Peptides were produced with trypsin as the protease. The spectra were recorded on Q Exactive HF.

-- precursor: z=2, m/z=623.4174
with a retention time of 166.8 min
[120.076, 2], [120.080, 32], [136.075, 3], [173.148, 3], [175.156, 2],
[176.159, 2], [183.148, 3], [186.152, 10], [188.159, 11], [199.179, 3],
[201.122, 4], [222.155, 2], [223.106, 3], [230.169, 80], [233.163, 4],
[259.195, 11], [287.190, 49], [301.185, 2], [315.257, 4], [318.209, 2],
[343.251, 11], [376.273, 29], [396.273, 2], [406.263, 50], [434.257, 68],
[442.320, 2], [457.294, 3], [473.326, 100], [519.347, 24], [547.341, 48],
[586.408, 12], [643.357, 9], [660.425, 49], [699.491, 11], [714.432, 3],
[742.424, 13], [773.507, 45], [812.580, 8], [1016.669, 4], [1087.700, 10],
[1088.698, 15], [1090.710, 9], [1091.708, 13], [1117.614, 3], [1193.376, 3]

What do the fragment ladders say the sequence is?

With m/z 623.4174 and charge 2+, the precursor has a neutral mass of 1244.820 Da.

y ions, from the C-terminus, starting at water plus a proton (19.018):
y1 376.273: +357.255 = K(+229.16)
y2 473.326: +97.053 = P
y3 586.408: +113.082 = L/I
y4 699.491: +113.083 = L/I
y5 812.580: +113.089 = L/I
From: last y ion; to: whole peptide (MH+); difference: 433.25 = tentatively F + G, after taking off the terminal +229.16, order unknown

With a proton (1.007) as the starting point, the b ladder from the N-terminus reads:
b1 287.190: +286.183 = G with the terminal +229.16
b2 434.257: +147.067 = F
b3 547.341: +113.084 = L/I
b4 660.425: +113.084 = L/I
b5 773.507: +113.082 = L/I
Between the last b ion and the whole peptide (MH+ - H2O): 454.31 = tentatively K(+229.16) + P, order unknown

(+229.16)-GFILLPK(+229.16) is the matched peptide, and its calculated mass is 1244.826 Da. Note that the steps do not separate L from I.

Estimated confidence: 0.99
Peaks accounted for: 120.080 [imm F]; 230.169 [intact tag]; 259.195 [a1]; 287.190 [b1]; 376.273 [y1]; 406.263 [a2]; 434.257 [b2]; 473.326 [y2]; 519.347 [a3]; 547.341 [b3]; 586.408 [y3]; 660.425 [b4]; 699.491 [y4]; 773.507 [b5]; 812.580 [y5]